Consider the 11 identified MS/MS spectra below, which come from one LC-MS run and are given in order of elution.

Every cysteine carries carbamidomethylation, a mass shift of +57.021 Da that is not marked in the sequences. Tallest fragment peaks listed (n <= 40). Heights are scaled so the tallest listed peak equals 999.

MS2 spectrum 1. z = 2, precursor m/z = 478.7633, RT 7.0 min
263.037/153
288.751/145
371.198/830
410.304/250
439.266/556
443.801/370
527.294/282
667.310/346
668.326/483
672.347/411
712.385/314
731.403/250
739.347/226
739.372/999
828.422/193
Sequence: RVDEPAAAK (90%)
Elemental formula: C40H69N13O14; Precursor error: +3.5 ppm; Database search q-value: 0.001; Protein match: Phage-related protein (BruAb1_1862, Q57B10)
Fragment assignments: b7 at 739.37, b3 at 371.20, b6 at 668.33

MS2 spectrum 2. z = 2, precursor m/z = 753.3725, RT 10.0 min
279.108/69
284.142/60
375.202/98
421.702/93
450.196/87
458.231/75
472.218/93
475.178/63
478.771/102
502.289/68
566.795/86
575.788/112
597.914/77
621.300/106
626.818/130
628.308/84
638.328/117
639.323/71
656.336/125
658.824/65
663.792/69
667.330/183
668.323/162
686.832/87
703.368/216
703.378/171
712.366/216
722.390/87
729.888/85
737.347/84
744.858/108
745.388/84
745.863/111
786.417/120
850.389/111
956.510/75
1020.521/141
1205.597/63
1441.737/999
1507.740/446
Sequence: ATQGQGLM(ox)PDKTSR (90%)
Elemental formula: C60H104N20O23S; Precursor error: +0.0 ppm; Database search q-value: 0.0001; Protein match: S-(hydroxymethyl)glutathione dehydrogenase (BruAb1_0127, Q57FP2)
Fragment assignments: y12(2+) at 667.33, y6 at 703.38, y9 at 1020.52, b7 at 656.34, y7-64 at 786.42, b7-18 at 638.33, p-17(2+) at 744.86, y12-17(2+) at 658.82, y11 at 1205.60

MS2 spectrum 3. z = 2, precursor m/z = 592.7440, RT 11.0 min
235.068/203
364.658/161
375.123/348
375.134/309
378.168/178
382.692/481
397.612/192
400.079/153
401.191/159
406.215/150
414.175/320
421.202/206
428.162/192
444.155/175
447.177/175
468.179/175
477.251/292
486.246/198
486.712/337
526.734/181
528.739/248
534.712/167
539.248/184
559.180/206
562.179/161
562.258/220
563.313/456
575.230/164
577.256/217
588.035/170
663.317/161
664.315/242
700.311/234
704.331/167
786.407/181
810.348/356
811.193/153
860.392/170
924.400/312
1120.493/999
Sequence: MENM(ox)ADAMQK (99%)
Elemental formula: C45H77N13O18S3; Precursor error: +5.3 ppm; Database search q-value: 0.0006; Protein match: Alcohol dehydrogenase, zinc-containing (BruAb1_0864, Q57DQ4)
Fragment assignments: y7 at 810.35, y8 at 924.40, b3 at 375.13, y4 at 477.25, y8-64 at 860.39, y6 at 663.32, y3 at 406.22

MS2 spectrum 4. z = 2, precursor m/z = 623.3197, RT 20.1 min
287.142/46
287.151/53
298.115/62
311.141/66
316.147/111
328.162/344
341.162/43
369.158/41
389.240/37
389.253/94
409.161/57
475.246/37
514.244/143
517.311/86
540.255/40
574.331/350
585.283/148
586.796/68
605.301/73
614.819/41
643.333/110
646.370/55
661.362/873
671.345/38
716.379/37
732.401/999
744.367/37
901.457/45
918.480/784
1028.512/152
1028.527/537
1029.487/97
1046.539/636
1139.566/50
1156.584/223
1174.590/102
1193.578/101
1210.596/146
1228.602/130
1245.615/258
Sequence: AQQWASGQITR (99%)
Elemental formula: C53H84N18O17; Precursor error: -1.1 ppm; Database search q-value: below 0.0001; Protein match: Hypothetical sugar ABC transporter periplasmic sugar-binding protein (BruAb2_0915, Q576Y3)
Fragment assignments: y7 at 732.40, y6 at 661.36, y8 at 918.48, y9 at 1046.54, y9-18 at 1028.53, y5 at 574.33, b3 at 328.16, y10-18 at 1156.58, b5 at 585.28, b4 at 514.24, y10 at 1174.59, y3 at 389.25, y4 at 517.31, y8-17 at 901.46

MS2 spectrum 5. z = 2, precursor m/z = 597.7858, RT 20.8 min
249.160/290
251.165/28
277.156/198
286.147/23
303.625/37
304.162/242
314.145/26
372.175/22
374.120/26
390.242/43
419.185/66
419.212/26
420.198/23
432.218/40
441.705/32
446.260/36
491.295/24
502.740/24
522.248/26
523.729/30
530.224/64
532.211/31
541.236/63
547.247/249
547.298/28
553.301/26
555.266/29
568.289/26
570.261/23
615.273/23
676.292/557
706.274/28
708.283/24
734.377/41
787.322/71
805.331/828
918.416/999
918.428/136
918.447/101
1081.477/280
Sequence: LYLEEQDER (99%)
Elemental formula: C51H79N13O20; Precursor error: +0.5 ppm; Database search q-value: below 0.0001; Protein match: Alanine--tRNA ligase (alaS, Q57CU0)
Fragment assignments: y7 at 918.42, y6 at 805.33, y5 at 676.29, a2 at 249.16, y8 at 1081.48, y4 at 547.25, y2 at 304.16, b2 at 277.16, y6-18 at 787.32, y3 at 419.19, y4-17 at 530.22, y8(2+) at 541.24, b3 at 390.24, y2-18 at 286.15, internal-LEE at 372.18

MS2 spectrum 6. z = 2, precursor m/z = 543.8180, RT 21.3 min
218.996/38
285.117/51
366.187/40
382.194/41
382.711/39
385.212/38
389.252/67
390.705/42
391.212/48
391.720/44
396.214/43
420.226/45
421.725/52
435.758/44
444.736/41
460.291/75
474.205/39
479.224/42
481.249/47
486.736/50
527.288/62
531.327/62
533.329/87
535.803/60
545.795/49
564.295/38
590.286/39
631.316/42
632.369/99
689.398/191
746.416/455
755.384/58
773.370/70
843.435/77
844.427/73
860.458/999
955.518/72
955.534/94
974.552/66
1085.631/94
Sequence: ILNGGTAAITR (99%)
Elemental formula: C46H83N15O15; Precursor error: +2.0 ppm; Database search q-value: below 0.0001; Protein match: Citramalate synthase (BruAb1_0698, Q57E61)
Fragment assignments: y9 at 860.46, y8 at 746.42, y7 at 689.40, y6 at 632.37, y10-18 at 955.53, y9-17 at 843.44, y4 at 460.29, y3 at 389.25, y5 at 531.33, y9-18(2+) at 421.73

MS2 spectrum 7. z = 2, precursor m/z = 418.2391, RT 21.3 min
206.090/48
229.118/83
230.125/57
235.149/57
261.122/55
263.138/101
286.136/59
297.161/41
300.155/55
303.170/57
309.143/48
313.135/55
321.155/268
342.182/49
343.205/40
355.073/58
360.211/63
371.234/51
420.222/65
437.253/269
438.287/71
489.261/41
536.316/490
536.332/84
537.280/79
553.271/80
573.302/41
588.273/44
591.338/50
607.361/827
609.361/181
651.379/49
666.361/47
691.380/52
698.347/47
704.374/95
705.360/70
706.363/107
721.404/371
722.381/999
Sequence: LDAVVYR (99%)
Elemental formula: C38H62N10O11; Precursor error: +4.4 ppm; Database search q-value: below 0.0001; Protein match: Small ribosomal subunit protein uS4 (rpsD, Q57DS5)
Fragment assignments: y6 at 722.38, y5 at 607.36, y4 at 536.32, y3 at 437.25, y2-17 at 321.16, internal-VY at 263.14, y6-18 at 704.37, b2 at 229.12, y6-17 at 705.36, y3-17 at 420.22, b3 at 300.16

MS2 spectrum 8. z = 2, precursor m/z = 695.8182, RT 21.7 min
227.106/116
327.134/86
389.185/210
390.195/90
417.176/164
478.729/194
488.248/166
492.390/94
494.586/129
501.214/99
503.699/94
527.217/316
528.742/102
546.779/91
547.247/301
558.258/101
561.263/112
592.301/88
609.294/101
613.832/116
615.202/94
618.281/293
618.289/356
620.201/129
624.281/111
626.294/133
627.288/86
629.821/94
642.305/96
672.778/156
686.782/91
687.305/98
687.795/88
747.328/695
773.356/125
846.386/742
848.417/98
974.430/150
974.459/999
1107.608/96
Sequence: EMGVQVEAAEGDR (90%)
Elemental formula: C55H91N17O23S; Precursor error: +1.7 ppm; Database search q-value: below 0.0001; Protein match: 3-phosphoshikimate 1-carboxyvinyltransferase (aroA, P0C100)
Fragment assignments: y9 at 974.46, y8 at 846.39, y7 at 747.33, y5 at 547.25, y6 at 618.28, a4 at 389.19, y9-18(2+) at 478.73, b4 at 417.18, b6-18 at 626.29, b7 at 773.36, y10-17(2+) at 528.74, p-17(2+) at 687.31, b6-17 at 627.29

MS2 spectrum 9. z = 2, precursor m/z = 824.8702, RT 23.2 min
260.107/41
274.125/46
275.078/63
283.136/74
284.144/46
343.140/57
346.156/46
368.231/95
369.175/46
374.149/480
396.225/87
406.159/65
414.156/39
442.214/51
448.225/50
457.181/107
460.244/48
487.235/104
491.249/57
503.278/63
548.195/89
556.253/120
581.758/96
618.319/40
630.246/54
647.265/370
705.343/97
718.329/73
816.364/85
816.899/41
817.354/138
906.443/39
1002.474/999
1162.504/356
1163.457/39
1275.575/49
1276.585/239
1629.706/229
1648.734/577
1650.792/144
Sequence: VNCLCPAESDGEGLK (90%)
Elemental formula: C66H109N19O26S2; Precursor error: +1.6 ppm; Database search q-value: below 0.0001; Protein match: Oxidoreductase, short-chain dehydrogenase/reductase family (BruAb2_0455, Q578Q6)
Fragment assignments: y10 at 1002.47, p at 1648.73, b3 at 374.15, b5 at 647.27, y11 at 1162.50, y8-17 at 817.35, b4 at 487.24, y7 at 705.34, y11(2+) at 581.76, internal-NCLC at 548.20, p-17(2+) at 816.36, y5 at 503.28, b5-17 at 630.25, internal-LCPA at 442.21, y12 at 1275.58, a3 at 346.16

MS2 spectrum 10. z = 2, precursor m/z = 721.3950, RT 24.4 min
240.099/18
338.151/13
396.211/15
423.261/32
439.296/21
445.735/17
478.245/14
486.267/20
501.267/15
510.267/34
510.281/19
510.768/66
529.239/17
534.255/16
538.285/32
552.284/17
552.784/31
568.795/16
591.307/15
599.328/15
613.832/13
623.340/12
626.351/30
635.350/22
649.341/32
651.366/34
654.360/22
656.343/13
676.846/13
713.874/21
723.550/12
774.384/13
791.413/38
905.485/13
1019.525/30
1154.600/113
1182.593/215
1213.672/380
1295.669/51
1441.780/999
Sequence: LDTRPAHLDYLK (99%)
Elemental formula: C65H104N18O19; Precursor error: +2.0 ppm; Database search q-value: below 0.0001; Protein match: YCII-related domain-containing protein (BruAb1_1867, Q57B05)
Fragment assignments: p at 1441.78, y10 at 1213.67, b10 at 1182.59, a10 at 1154.60, b11 at 1295.67, b7 at 791.41, b9(2+) at 510.27, y5 at 651.37, y4 at 538.29, y3 at 423.26, b9 at 1019.53, b6 at 654.36, b4 at 486.27, internal-HLDY at 529.24, b7(2+) at 396.21, b9-18(2+) at 501.27, y11-17(2+) at 656.34, b7-17 at 774.38

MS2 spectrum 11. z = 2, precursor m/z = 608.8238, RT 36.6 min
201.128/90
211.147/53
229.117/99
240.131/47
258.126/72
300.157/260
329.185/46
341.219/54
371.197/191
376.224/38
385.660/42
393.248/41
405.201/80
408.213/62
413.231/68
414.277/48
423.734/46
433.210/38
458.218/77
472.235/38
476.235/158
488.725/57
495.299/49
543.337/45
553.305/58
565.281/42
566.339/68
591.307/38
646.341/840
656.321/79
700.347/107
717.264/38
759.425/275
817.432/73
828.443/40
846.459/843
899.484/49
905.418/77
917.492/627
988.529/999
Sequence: DIAASLGLAEEK (99%)
Elemental formula: C52H89N13O20; Precursor error: -1.3 ppm; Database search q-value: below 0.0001; Protein match: Probable periplasmic serine endoprotease DegP-like (htrA, P0C114)
Fragment assignments: y10 at 988.53, y8 at 846.46, y6 at 646.34, y9 at 917.49, y7 at 759.43, b3 at 300.16, b4 at 371.20, y4 at 476.24, b2 at 229.12, y3 at 405.20, b5 at 458.22, b6-18 at 553.31, y9-18 at 899.48, internal-ASLG at 329.19, y8(2+) at 423.73, y8-18 at 828.44

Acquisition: The sample was sourced from Brucella abortus. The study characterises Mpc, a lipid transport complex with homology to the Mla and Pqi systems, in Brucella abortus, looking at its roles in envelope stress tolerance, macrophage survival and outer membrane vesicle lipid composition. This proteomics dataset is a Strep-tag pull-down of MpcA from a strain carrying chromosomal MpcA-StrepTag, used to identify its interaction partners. Recorded for this sample: material: cell lysate; extract: Strep-tag affinity pull-down of MpcA (MagStrep XT beads). The protease used was trypsin. Mass spectrometer used: timsTOF Pro.